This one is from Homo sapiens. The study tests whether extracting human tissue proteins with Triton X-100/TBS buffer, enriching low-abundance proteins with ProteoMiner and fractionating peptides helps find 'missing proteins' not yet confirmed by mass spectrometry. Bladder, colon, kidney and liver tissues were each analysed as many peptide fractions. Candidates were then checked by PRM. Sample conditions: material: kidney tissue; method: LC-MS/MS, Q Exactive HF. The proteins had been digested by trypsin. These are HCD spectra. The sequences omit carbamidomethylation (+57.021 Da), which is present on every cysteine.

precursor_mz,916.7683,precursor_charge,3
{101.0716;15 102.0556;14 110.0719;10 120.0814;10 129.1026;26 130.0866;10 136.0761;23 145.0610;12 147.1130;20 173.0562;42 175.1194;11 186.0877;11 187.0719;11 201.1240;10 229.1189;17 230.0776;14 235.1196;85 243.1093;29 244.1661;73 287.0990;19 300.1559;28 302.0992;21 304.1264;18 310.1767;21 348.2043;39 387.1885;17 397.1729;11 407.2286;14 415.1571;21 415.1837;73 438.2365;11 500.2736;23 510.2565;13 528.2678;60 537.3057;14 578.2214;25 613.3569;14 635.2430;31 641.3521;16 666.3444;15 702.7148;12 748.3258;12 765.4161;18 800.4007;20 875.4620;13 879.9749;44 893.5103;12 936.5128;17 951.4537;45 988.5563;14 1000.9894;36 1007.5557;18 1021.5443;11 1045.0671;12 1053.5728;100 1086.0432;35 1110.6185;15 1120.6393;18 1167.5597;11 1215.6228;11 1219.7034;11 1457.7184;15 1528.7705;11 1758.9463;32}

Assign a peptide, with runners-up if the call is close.
(+43.01)-EGGQYGLVAACAAGGQGHAMIVEAYPK (confident)

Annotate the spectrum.
- 244.1661: y2
- 951.4537: y19++
- 173.0562: b1
- 1000.9894: y20++
- 1086.0432: y22++
- 635.2430: b6
- 243.1093: int GGQ
- 300.1559: int VEA
- 129.1026: y1-H2O
- 578.2214: b5
- 136.0761: imm. Y
- 415.1571: b4
- 147.1130: y1
- 800.4007: y16++
- 287.0990: b3
- 1457.7184: y14
- 101.0716: imm. Q
- 230.0776: b2
- 102.0556: imm. E
- 407.2286: y3
- 748.3258: b7
- 145.0610: a1
- 1215.6228: y11
- 1021.5443: y9
- 1528.7705: y15
- 186.0877: int AGG
- 110.0719: imm. H
- 130.0866: y1-NH3

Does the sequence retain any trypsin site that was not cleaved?
No, none.

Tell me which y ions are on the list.
y1, y2, y3, y9, y11, y14, y15, y16, y19, y20 and y22.

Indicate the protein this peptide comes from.
Trifunctional enzyme subunit beta, mitochondrial (HADHB, P55084), residues 448 to 474.